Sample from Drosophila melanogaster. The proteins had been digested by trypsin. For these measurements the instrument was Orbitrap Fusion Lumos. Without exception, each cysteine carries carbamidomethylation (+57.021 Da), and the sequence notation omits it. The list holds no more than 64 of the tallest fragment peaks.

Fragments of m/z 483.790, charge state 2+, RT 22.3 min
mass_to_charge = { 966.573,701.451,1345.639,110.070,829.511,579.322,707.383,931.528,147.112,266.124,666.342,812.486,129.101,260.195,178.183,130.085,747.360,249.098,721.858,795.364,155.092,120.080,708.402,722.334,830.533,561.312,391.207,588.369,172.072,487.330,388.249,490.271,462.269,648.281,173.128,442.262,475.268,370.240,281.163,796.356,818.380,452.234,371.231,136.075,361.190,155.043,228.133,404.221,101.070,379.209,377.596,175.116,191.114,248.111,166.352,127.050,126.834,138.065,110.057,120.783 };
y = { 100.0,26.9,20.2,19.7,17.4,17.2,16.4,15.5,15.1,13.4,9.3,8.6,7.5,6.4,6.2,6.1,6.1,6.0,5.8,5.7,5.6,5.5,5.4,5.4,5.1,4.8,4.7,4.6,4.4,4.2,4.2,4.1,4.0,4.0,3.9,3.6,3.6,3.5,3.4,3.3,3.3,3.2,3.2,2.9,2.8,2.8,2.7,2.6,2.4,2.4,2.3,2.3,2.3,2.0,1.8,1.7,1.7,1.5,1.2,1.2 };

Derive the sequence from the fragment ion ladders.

The precursor m/z of 483.790 at charge 2+ translates to a neutral mass of 965.565 Da.

Reading the y ions from the C-terminus, with water plus a proton (19.018) as the start:
y1 147.112: +128.094 = K
y2 260.195: +113.083 = L/I
y3 388.249: +128.054 = Q
y4 487.330: +99.081 = V
y5 588.369: +101.039 = T
y6 701.451: +113.082 = L/I
y7 829.511: +128.060 = Q
Beyond the last y ion, up to the whole peptide (MH+): 137.06 = H

From the N-terminus, the b series, with one proton (1.007) as its origin:
b2 266.124: +265.117 = perhaps H + Q (order unknown)
b3 379.209: +113.085 = L/I
b5 579.322: +200.113 = perhaps L/I + S, or T + V (order unknown)
b6 707.383: +128.061 = Q
Remaining mass between the last b ion and MH+ - H2O: 241.18 = perhaps K + L/I (order unknown)

The peptide in the match is HQLTVQLK, at 965.566 Da by calculation. Telling L from I takes more than these masses.

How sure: confident, 99%
Peak assignments: immonium Q (101.070); immonium H (110.070); y1-H2O (129.101); y1-NH3 (130.085); y1 (147.112); int(VQ) (228.133); b2-H2O (248.111); b2-NH3 (249.098); y2 (260.195); b2 (266.124); b5-H2O^2 (281.163); y3-NH3 (371.231); b3 (379.209); y3 (388.249); int(QLTV) (442.262); p-NH3^2 (475.268); y4 (487.330); b5-H2O (561.312); b5 (579.322); y5 (588.369); y6 (701.451); b6 (707.383); y7-NH3 (812.486); y7 (829.511); p (966.573)